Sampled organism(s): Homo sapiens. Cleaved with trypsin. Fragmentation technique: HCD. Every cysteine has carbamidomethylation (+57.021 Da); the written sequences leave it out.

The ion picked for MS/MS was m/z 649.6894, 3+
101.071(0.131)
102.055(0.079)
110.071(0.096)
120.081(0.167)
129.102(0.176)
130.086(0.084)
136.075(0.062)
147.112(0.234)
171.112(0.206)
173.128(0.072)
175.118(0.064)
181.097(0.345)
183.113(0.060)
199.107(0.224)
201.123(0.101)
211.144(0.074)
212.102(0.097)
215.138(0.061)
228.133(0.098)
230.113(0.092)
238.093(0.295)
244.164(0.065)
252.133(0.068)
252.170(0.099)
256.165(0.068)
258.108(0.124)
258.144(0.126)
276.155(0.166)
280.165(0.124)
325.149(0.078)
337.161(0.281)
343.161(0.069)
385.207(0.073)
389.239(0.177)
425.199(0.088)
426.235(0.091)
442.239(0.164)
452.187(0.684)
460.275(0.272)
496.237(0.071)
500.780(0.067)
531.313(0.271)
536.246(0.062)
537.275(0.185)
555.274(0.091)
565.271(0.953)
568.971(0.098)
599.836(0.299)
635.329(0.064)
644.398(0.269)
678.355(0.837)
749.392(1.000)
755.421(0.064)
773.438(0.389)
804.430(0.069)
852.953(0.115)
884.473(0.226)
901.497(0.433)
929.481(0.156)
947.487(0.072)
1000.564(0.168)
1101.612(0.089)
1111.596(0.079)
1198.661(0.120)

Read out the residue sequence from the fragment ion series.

The precursor, m/z 649.6894 with charge state 3+, has neutral mass 1946.046 Da.

Stepping through the y ions from the C-terminus, beginning from water plus a proton (19.018):
y1 147.112: +128.094 = K
y2 276.155: +129.043 = E
y3 389.239: +113.084 = L/I
y4 460.275: +71.036 = A
y5 531.313: +71.038 = A
y6 644.398: +113.085 = L/I
y7 773.438: +129.040 = E
y8 901.497: +128.059 = Q
y9 1000.564: +99.067 = V
y10 1101.612: +101.048 = T
y11 1198.661: +97.049 = P
MH+ minus the last y ion: 748.39 = an unread stretch

b fragments, read from the N-terminus, starting with one proton (1.007):
b ion 238.093: +237.086 = an unread stretch
b ion 337.161: +99.068 = V
b ion 452.187: +115.026 = D
b ion 565.271: +113.084 = L/I
b ion 678.355: +113.084 = L/I
b ion 749.392: +71.037 = A
b ion 947.487: +198.095 = maybe P + T; order not shown

The steps fix [gap 237.086]VDLLAPTVQELAALEK, where a mass stands for residues that they leave open. Any L could be I.

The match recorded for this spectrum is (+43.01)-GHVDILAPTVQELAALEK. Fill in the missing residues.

237.086 Da is (+43.01)-GH, whose residues add up to 237.086.
Its calculated mass is 1946.047 Da, and the precursor gives 1946.046.

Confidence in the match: 0.99
Ions assigned: y1 = 147.112; y2 = 276.155; y3 = 389.239; y4 = 460.275; y5 = 531.313; y6 = 644.398; y7 = 773.438; y8 = 901.497; y9 = 1000.564; y9^2+ = 500.780; y10 = 1101.612; y11 = 1198.661; y11^2+ = 599.836; b2 = 238.093; b3 = 337.161; b4 = 452.187; b5 = 565.271; b6 = 678.355; b7 = 749.392; b9 = 947.487; y1-18 = 129.102; y1-17 = 130.086; y2-18 = 258.144; y7-18 = 755.421; y8-17 = 884.473; b9-18 = 929.481; a5 = 537.275; internal-PT-28 = 171.112; internal-TV-28 = 173.128; internal-PT-18 = 181.097; internal-TV-18 = 183.113; internal-PT = 199.107; internal-TV = 201.123; internal-VQ = 228.133; internal-QE-28 = 230.113; internal-LAA = 256.165; internal-QE = 258.108; internal-ELAA = 385.207; internal-PTVQ = 426.235; internal-PTVQE = 555.274; imm Q = 101.071; imm E = 102.055; imm H = 110.071